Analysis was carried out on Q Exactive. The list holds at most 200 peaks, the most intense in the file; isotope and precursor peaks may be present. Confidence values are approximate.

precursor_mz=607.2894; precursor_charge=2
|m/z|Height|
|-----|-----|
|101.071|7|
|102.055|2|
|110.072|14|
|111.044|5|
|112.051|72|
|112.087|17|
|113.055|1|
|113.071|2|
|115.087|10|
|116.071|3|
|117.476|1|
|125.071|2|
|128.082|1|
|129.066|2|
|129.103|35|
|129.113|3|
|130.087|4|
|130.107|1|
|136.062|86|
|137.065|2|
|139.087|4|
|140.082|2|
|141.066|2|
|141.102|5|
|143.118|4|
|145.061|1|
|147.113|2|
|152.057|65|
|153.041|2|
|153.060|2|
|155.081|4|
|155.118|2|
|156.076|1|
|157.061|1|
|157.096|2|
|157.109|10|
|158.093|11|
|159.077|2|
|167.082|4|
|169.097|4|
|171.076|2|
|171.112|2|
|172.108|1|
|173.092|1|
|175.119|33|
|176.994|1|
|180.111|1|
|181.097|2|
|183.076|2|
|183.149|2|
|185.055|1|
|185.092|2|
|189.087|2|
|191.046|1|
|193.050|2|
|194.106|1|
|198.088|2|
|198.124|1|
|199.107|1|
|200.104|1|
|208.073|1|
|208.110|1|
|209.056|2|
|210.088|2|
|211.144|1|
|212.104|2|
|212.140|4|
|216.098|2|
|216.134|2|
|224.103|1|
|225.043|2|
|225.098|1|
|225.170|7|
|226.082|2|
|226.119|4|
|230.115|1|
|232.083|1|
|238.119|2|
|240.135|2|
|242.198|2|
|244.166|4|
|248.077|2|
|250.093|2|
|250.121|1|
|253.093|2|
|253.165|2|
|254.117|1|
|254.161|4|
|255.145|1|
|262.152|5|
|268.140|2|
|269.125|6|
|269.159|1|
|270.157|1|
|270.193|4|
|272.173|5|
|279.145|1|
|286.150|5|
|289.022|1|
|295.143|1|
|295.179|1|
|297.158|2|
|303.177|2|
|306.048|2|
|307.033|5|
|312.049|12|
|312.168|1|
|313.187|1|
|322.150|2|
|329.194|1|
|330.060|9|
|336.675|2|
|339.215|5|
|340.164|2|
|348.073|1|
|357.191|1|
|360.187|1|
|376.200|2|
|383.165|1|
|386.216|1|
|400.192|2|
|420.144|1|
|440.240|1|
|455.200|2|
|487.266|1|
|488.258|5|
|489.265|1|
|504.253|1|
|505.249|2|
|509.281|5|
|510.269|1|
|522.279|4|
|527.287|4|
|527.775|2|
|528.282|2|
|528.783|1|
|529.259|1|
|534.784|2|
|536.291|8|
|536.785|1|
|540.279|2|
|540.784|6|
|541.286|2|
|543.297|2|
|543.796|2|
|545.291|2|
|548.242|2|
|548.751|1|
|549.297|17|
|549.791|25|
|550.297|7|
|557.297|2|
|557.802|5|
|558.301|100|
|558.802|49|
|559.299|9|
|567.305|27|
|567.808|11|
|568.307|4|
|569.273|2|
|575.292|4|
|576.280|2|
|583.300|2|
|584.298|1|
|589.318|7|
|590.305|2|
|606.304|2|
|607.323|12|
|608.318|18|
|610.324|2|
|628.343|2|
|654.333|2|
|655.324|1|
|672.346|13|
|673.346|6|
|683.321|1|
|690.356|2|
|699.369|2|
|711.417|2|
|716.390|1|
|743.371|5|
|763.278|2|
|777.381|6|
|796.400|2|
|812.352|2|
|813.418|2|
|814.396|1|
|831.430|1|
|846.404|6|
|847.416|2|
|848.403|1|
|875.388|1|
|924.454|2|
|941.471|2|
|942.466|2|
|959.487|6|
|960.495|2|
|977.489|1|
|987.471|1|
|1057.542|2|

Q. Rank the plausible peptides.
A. {"RLS[+79.9663]STTANQR": "90%"}

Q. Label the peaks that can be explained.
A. 101.071 imm(Q); 112.087 imm(R-NH3); 129.113 a1+; 157.109 y1-H2O+; 158.093 y1-NH3+; 175.119 y1+; 242.198 a2+; 253.165 b2-NH3+; 270.193 b2+; 286.150 y2-NH3+; 303.177 y2+; 336.675 y6-H2O++; 339.215 b3-H3PO4+; 400.192 y3-NH3+; 488.258 y4+; 489.265 y4+ 13C; 527.287 b5-H3PO4+; 528.282 b5-H3PO4+ 13C; 558.301 precursor-H3PO4++; 558.802 precursor-H3PO4++ 13C; 559.299 precursor-H3PO4++ 13C2; 628.343 b6-H3PO4+; 672.346 y6-H2O+; 673.346 y6-H2O+ 13C; 690.356 y6+; 699.369 b7-H3PO4+; 777.381 y7+; 813.418 b8-H3PO4+; 846.404 y8-H3PO4+; 847.416 y8-H3PO4+ 13C; 941.471 b9-H3PO4+; 942.466 b9-H3PO4+ 13C; 959.487 y9-H3PO4+; 960.495 y9-H3PO4+ 13C

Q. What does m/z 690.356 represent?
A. The peak at m/z 690.356 comes from y6+, that is, the last 6 residues (TTANQR), charge 1+.